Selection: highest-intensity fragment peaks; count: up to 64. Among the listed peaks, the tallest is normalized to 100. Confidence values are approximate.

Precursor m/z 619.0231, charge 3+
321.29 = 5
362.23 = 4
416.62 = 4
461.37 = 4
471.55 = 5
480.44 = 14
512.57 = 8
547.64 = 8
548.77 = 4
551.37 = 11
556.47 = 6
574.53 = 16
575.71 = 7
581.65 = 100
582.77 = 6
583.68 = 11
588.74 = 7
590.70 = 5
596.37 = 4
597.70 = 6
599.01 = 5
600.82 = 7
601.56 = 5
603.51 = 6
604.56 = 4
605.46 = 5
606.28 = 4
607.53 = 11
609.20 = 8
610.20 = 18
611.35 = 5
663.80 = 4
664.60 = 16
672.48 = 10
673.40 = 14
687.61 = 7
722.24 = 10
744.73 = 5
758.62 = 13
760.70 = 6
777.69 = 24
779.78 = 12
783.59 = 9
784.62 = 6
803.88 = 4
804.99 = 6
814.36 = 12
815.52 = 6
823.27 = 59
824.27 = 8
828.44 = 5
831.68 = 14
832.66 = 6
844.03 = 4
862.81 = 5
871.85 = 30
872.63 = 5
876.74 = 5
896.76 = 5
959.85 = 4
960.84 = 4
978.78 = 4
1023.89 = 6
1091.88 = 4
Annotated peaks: 574.53 [y5], 744.73 [y7], 831.68 [y8], 480.44 [y9++], 672.48 [y13++], 722.24 [y14++], 779.78 [y15++], 823.27 [y16++], 871.85 [y17++], 581.65 [y17+++], 783.59 [b8], 896.76 [b9], 575.71 [y5 iso1], 784.62 [b8 iso1], 832.66 [y8 iso1]
Likeliest peptide: LPSDVVTAIQSAVADLKK (prob. 99%)
Modifications: none
Theoretical neutral mass: 1854.0462 Da
Error: +0.7 ppm
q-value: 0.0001

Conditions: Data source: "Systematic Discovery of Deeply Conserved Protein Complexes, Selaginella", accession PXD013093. The biological source of the sample is Selaginella moellendorffii. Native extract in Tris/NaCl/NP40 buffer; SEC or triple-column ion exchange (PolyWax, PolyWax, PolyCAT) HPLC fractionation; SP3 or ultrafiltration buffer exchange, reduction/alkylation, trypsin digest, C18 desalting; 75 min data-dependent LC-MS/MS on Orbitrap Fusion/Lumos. Protease for the digest: trypsin. Data acquired on Orbitrap Fusion Lumos. Expect fragment mass errors of up to 0.5 m/z.